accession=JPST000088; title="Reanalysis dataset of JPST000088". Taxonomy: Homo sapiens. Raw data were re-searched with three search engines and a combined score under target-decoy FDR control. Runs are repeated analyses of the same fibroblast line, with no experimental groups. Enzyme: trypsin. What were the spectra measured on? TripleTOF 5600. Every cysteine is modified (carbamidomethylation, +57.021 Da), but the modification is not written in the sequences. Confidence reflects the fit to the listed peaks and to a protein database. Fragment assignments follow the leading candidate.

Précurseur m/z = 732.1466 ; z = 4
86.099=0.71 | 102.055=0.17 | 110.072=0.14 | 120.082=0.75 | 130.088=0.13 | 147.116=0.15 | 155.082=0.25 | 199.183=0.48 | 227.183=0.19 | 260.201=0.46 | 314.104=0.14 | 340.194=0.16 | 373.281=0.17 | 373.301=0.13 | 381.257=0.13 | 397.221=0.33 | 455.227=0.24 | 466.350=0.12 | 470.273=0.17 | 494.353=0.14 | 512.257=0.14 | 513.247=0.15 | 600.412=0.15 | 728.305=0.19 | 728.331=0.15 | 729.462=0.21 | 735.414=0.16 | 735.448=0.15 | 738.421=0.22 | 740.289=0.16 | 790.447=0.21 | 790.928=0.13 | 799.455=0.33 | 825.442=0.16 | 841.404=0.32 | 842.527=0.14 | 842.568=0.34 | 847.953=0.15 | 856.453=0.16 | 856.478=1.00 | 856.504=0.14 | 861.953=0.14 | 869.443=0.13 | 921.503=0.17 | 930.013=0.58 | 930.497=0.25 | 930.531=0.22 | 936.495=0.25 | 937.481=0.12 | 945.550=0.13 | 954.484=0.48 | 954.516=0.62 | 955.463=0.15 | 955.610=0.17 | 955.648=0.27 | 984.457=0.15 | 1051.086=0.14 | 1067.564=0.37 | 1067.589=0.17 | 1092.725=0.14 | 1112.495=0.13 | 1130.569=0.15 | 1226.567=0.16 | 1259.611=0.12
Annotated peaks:
mz,ion
147.116,y1
260.201,y2
373.281,y3
600.412,y5
729.462,y6
842.527,y7
955.610,y8
735.414,y12(2+)
856.453,y14(2+)
930.013,y15(2+)
381.257,b4
738.421,b7
825.442,b8
954.484,b9
1067.564,b10
130.088,y1-NH3
790.447,y13-H2O(2+)
790.928,y13-NH3(2+)
847.953,y14-NH3(2+)
199.183,a2
513.247,int(DFHL)
86.099,imm L/I
102.055,imm E
110.072,imm H
120.082,imm F
Top hit: IIGPLEDSELFNQDDFHLLENIILK - firm
Modifications: none | Precursor error: +13.7 ppm | Bond coverage: 14 of 24 | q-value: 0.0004 | Species: Homo sapiens | Observed mass: 2924.557 Da | Order not fixed by the main ion series: I1-P4, L5-D7, N12-Q13, D14-H17, N21-I22